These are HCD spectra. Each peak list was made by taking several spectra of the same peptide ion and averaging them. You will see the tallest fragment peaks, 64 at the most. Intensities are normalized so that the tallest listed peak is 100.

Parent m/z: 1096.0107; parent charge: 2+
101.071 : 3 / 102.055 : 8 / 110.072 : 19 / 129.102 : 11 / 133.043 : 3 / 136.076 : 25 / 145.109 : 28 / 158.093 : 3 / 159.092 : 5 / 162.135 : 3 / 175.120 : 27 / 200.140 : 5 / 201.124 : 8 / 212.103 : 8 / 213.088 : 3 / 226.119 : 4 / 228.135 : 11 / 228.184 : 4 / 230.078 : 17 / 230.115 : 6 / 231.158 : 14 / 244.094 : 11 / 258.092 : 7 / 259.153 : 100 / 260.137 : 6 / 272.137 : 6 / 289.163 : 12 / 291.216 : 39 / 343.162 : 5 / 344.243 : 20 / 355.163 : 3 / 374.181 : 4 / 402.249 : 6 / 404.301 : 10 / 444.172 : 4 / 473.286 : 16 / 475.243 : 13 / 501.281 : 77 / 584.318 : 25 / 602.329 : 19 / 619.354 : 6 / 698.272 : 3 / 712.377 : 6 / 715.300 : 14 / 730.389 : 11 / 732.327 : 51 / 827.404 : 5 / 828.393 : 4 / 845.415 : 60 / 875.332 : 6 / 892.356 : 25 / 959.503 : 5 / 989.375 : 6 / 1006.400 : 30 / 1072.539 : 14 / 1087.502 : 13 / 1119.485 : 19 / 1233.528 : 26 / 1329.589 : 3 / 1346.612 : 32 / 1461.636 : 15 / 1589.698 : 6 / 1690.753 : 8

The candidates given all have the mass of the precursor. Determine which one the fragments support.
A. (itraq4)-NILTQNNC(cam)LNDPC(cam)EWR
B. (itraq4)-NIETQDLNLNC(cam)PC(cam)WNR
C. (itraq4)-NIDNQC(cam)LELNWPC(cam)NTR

Best fit: B

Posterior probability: 99%
Fragment ions: {"101.071": "Imm-Q", "102.055": "Imm-E", "133.043": "Imm-C(cam)", "145.109": "whole tag", "158.093": "y1-NH3", "159.092": "Imm-W", "175.120": "y1", "200.140": "internal LN-CO", "212.103": "internal TQ-H2O", "228.135": "internal LN", "230.115": "internal TQ", "231.158": "a1", "244.094": "internal QD", "258.092": "internal C(cam)P", "259.153": "b1", "272.137": "y2-NH3", "289.163": "y2", "343.162": "internal DLN", "344.243": "a2", "444.172": "internal PC(cam)W", "473.286": "a3", "475.243": "y3", "501.281": "b3", "584.318": "b4-H2O", "602.329": "b4", "712.377": "b5-H2O", "715.300": "y5-NH3", "730.389": "b5", "732.327": "y5", "827.404": "b6-H2O", "828.393": "b6-NH3", "845.415": "b6", "875.332": "y6-NH3", "892.356": "y6", "989.375": "y7-NH3", "1006.400": "y7", "1072.539": "b8", "1087.502": "prec-NH3^2", "1119.485": "y8", "1233.528": "y9", "1329.589": "y10-NH3", "1346.612": "y10", "1461.636": "y11", "1589.698": "y12", "1690.753": "y13"}